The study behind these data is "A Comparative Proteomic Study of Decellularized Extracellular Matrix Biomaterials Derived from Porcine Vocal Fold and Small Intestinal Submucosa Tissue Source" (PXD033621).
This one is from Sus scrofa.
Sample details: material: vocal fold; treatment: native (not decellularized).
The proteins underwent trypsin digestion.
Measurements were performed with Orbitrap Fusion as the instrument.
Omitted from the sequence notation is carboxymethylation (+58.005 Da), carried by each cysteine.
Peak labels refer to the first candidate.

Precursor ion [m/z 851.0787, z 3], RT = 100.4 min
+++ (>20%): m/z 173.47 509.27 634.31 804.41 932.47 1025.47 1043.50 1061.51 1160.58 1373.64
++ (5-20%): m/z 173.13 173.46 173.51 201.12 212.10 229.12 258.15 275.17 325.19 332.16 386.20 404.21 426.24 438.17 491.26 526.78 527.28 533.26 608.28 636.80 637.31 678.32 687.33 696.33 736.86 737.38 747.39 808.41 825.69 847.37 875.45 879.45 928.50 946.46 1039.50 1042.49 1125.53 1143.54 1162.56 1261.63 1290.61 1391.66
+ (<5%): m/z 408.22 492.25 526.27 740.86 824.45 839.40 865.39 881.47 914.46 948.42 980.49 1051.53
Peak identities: y2+ +QK (275.17); y3+ +E (404.21); y4+ +E (533.26); y5+ +T (634.31); y6+ +L (747.39); y7+ +G (804.41); y8+ +A (875.45); y9+ +G (932.47); y10+ +E (1061.51); y11+ +V (1160.58); y12+ +T (1261.63); b2+ +NP (212.10); b3+ +L (325.19); b4+ +T (426.24); b5+ +T (527.28); b8+ +PLS (824.45); b9+ +G (881.47); b10+ +C (1042.49); b11+ +T (1143.54); b12+ +F (1290.61); b13+ +T (1391.66); y2-NH3+ (258.15); y3-H2O+ (386.20); y9-H2O+ (914.46); y10-H2O+ (1043.50); y13-NH3++ (696.33); b4-H2O+ (408.22); b5-H2O+ (509.27); b10-NH3+ (1025.47); b11-H2O+ (1125.53); b13-H2O+ (1373.64); int(LS-CO) (173.13); int(LS) (201.12); int(VE) (229.12)
Best candidate: NPLTTPLSGCTFTVEGAGLTEEQK
Confidence in the match: 95%
Alternatives: none close
Modified residues: only the fixed ones
Precursor mass error: -0.7 ppm
Share of listed intensity explained: 64%
Bonds covered: 19 of 23
Precursor neutral mass: 2550.214 Da
Residues whose order the peaks leave open: N1-P2, P6-S8, Q23-K24